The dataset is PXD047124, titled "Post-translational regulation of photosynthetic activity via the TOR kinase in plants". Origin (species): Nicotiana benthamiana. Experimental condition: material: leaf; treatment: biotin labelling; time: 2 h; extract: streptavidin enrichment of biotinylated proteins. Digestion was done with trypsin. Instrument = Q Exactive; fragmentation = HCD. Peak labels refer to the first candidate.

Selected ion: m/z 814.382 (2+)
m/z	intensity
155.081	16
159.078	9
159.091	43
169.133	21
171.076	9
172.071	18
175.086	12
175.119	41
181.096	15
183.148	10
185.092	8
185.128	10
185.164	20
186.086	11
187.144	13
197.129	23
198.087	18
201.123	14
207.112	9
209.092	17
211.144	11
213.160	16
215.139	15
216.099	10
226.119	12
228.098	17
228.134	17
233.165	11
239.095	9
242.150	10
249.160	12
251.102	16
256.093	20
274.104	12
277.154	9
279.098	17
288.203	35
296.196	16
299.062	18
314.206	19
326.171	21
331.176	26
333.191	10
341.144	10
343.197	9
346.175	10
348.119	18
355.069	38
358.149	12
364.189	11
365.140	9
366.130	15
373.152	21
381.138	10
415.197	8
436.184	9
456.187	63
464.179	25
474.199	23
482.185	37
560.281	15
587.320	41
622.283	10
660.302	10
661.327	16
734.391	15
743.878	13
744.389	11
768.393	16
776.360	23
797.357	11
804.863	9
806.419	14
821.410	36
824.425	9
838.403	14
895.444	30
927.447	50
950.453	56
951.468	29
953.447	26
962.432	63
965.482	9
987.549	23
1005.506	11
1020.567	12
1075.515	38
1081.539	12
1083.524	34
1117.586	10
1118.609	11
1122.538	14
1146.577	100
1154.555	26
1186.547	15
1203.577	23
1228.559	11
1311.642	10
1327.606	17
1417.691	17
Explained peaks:
y10 1146.58
y8 950.45
y5 587.32
y1 175.12
b5 482.19
y7 821.41
y2 288.20
b5-H2O 464.18
internal-PVE 326.17
internal-DGT-H2O 256.09
b2 209.09
y6 734.39
a2 181.10
internal-DGT 274.10
b7-H2O 660.30
b4 381.14
Likeliest peptide: [-17.0265]-QPDGTPVESFPSDLR
Assignment confidence: 0.99
Modified residues: cyclisation to pyroglutamate on the N-terminus
Elemental formula: C71H106N18O26
Theoretical neutral mass: 1626.7526 Da
Cleavages seen: 9 of 14
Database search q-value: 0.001